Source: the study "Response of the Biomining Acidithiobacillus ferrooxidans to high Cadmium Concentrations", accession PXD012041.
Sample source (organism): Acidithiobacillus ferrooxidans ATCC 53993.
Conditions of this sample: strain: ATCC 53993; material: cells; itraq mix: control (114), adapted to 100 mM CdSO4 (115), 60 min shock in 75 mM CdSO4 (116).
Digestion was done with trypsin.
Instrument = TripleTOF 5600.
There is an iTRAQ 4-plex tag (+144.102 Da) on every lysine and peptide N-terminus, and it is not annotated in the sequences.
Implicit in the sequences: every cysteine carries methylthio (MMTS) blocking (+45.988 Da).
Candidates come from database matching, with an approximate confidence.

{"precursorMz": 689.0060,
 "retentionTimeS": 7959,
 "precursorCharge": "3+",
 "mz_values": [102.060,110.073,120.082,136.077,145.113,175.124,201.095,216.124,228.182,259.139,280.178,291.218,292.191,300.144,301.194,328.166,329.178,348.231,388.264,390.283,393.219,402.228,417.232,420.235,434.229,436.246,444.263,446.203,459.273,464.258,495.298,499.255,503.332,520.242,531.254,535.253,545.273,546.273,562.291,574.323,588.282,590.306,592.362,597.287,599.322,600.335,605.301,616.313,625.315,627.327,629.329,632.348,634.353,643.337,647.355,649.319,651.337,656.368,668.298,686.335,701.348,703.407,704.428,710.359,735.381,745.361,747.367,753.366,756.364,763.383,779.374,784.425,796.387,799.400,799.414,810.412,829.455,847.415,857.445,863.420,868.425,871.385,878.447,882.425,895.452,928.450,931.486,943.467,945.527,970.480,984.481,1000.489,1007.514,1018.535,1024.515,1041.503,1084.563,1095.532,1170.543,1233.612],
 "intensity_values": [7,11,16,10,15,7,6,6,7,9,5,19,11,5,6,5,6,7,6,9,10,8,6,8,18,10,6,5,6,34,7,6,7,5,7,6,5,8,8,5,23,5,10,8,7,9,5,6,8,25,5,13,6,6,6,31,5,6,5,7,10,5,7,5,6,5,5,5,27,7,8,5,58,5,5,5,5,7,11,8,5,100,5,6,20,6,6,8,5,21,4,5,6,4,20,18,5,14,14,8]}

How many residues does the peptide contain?
It contains 17 residues.

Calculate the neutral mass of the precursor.
By the relation M = (m/z − 1.00728) × 3, M is 2063.996 Da.

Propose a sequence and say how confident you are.
#1 FTAYEDVAEVFSQGTTR | 0.99

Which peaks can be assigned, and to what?
Imm-F at 120.082, Imm-Y at 136.077, y2-NH3+ at 259.139, b2+ at 393.219, y4+ at 434.229, b3+ at 464.258, y5-NH3+ at 545.273, y5+ at 562.291, a4+ at 599.322, b4+ at 627.327, y6+ at 649.319, b5+ at 756.364, y7-NH3+ at 779.374, y7+ at 796.387, b6+ at 871.385, y8-NH3+ at 878.447, y8+ at 895.452, y9+ at 1024.515, b8+ at 1041.503, y10+ at 1095.532, b9+ at 1170.543

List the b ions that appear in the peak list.
b2, b3, b4, b5, b6, b8 and b9.